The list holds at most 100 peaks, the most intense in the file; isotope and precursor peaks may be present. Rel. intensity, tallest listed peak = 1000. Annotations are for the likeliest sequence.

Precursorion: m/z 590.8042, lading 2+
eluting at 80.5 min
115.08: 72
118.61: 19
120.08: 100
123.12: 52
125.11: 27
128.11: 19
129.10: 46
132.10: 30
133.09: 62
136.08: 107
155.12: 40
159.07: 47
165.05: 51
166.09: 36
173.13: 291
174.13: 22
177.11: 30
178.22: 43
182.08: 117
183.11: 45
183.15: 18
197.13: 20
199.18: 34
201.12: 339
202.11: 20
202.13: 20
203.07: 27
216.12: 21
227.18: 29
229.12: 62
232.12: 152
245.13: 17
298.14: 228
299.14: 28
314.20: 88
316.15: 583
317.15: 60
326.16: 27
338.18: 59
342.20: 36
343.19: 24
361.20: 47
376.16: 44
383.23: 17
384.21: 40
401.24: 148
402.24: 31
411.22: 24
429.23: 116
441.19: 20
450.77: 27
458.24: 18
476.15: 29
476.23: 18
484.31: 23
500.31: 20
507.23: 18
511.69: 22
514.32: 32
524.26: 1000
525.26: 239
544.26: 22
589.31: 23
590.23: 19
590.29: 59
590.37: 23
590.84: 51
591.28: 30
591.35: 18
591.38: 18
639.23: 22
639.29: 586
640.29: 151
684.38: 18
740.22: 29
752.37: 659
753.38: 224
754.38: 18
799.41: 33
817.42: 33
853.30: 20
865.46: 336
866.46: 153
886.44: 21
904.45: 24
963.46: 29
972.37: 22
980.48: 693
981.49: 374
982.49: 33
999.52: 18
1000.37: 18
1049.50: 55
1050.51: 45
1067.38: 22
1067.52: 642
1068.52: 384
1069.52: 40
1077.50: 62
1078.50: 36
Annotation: 136.08: imm(Y) | 173.13: a2 | 174.13: a2 isotope | 182.08: y1 | 183.11: b2-H2O | 199.18: internal-LL-CO | 201.12: b2 | 202.13: b2 isotope | 203.07: internal-SD | 227.18: internal-LL | 229.12: internal-DL | 298.14: b3-H2O | 299.14: b3-H2O isotope | 316.15: b3 | 317.15: b3 isotope | 338.18: y2 | 342.20: internal-DLL | 343.19: internal-WR | 401.24: a4 | 402.24: a4 isotope | 411.22: b4-H2O | 429.23: b4 | 507.23: y3-NH3 | 524.26: y3 | 525.26: y3 isotope | 639.29: y4 | 640.29: y4 isotope | 752.37: y5 | 753.38: y5 isotope | 754.38: y5 2nd isotope | 865.46: y6 | 866.46: y6 isotope | 963.46: y7-NH3 | 980.48: y7 | 981.49: y7 isotope | 982.49: y7 2nd isotope | 999.52: b8 | 1049.50: y8-H2O | 1050.51: y8-H2O isotope | 1067.52: y8 | 1068.52: y8 isotope | 1069.52: y8 2nd isotope
Sequence: LSDLLDWRY
Posterior probability: 0.99
PTMs: none; Intensity explained: 80%; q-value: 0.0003; Organism: Homo sapiens; Neutral mass: 1179.594 Da

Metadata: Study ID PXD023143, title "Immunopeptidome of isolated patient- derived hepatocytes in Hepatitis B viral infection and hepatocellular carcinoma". Sample: Homo sapiens. A protease was not used on the sample before the peptides were measured. The peptide ions were fragmented by HCD; the mass spectrometer was Orbitrap Fusion Lumos.